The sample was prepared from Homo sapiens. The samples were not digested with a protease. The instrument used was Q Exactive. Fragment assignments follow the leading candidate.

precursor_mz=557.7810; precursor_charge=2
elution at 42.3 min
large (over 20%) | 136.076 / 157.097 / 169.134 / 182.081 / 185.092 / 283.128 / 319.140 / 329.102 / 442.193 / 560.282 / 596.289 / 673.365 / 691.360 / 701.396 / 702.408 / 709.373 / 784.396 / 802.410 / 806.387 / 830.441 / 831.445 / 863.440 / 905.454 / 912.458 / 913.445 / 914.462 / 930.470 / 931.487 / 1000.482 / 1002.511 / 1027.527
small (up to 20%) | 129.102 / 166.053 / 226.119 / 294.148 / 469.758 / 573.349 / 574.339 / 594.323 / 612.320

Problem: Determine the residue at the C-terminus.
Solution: Tyrosine, Y.

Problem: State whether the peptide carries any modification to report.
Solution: No reportable modification.

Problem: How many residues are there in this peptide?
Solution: The peptide is 9 residues long.

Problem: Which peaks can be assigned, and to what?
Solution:
mz,ion
136.076,imm(Y)
157.097,a2
182.081,y1
185.092,b2
226.119,internal-PQ
319.140,y2
442.193,b4
560.282,y4
673.365,y5
784.396,y6-H2O
802.410,y6
912.458,y7-H2O
913.445,y7-NH3
930.470,y7
1027.527,y8

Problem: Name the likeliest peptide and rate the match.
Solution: SPQELQLHY [0.99]
Probably mixed in: LPVDFHIKM[Oxidation] (2+, m/z 558.30): y1 166.053, y2 294.148, y5 691.360, y6 806.387, y7 905.454, y8 1002.511